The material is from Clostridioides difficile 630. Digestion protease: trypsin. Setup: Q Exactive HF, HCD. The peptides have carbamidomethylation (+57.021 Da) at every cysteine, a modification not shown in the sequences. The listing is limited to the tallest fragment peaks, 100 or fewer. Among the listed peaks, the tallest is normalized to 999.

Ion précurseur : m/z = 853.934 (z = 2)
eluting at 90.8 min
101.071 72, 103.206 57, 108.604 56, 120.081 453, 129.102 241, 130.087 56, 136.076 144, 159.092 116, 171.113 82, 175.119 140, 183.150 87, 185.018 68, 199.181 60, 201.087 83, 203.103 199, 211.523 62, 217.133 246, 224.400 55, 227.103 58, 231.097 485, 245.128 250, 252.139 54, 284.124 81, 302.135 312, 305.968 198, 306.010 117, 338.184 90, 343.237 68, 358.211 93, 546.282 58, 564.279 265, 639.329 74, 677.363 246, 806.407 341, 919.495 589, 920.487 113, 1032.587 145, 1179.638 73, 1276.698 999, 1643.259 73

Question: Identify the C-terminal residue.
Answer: Residue: arginine (R).

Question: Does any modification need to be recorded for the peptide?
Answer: No, there is none to report.

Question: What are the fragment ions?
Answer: 120.08 is immonium F; 136.08 is immonium Y; 175.12 is y1; 201.09 is EA internal; 203.10 is a2; 217.13 is PF-CO internal; 227.10 is EP internal; 231.10 is b2; 245.13 is PF internal; 284.12 is b3-H2O; 302.14 is b3; 338.18 is y2; 358.21 is PFI internal; 564.28 is y4; 677.36 is y5; 806.41 is y6; 919.50 is y7; 1179.64 is y9; 1276.70 is y10

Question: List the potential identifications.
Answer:
  TEAEPFILELPEYR (confidence 99%)

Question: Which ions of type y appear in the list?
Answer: y1, y2, y4, y5, y6, y7, y9 and y10.

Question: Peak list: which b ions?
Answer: b2 and b3.

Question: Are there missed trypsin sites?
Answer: There are none.

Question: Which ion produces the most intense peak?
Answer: Ion: y10. m/z: 1276.698. Corresponds to the last 10 residues (PFILELPEYR), charge 1+.